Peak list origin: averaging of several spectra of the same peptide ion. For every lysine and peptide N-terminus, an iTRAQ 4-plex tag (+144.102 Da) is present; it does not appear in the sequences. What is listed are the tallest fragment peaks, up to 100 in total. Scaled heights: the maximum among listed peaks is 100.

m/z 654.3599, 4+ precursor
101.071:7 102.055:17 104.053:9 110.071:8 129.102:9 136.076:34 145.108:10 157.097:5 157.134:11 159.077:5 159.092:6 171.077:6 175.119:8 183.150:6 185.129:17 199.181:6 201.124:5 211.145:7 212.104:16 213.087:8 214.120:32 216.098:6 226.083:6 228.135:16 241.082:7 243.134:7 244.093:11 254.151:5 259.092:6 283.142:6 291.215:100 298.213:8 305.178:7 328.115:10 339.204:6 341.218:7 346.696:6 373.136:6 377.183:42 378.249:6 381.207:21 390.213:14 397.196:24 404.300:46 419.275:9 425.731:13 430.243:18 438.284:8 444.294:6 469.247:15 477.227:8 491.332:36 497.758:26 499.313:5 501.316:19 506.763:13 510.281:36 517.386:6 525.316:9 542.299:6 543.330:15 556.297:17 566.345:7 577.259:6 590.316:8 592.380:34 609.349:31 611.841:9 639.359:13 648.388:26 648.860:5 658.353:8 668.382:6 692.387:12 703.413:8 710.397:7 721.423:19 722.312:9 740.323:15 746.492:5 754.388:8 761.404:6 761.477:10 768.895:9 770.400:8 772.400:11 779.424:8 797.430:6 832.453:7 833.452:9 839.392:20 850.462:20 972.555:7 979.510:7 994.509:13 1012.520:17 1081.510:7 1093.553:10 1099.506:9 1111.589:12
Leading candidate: HDIVTSASGVIALLNEEETSLK, 0.99
PTMs: only the fixed ones
Molecular formula: C108[13C]6H192N28[15N]2O39
Monoisotopic mass: 2613.4105 Da
Intensity explained: 56%
Fragment ions:
291.215,y1
404.300,y2
491.332,y3
592.380,y4
721.423,y5
850.462,y6
979.510,y7
1093.553,y8
397.196,b2
510.281,b3
609.349,b4
305.178,b4(2+)
710.397,b5
797.430,b6
1012.520,b9
506.763,b9(2+)
1111.589,b10
556.297,b10(2+)
703.413,y5-18
832.453,y6-18
692.387,b5-18
346.696,b5-18(2+)
779.424,b6-18
390.213,b6-18(2+)
469.247,b8-18(2+)
994.509,b9-18
497.758,b9-18(2+)
639.359,b12-18(2+)
129.102,GV-28 internal
157.097,GV internal
157.134,IA-28 internal
159.077,SA internal
185.129,IA internal
201.124,VT internal
216.098,ASG internal
226.083,NE-18 internal
228.135,LN internal
241.082,EE-18 internal
244.093,NE internal
259.092,EE internal
298.213,IAL internal
341.218,LLN internal
373.136,NEE internal
102.055,immonium E
110.071,immonium H
145.108,cleaved tag

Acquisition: Material from Plasmodium falciparum was analysed. Fragmentation used: HCD.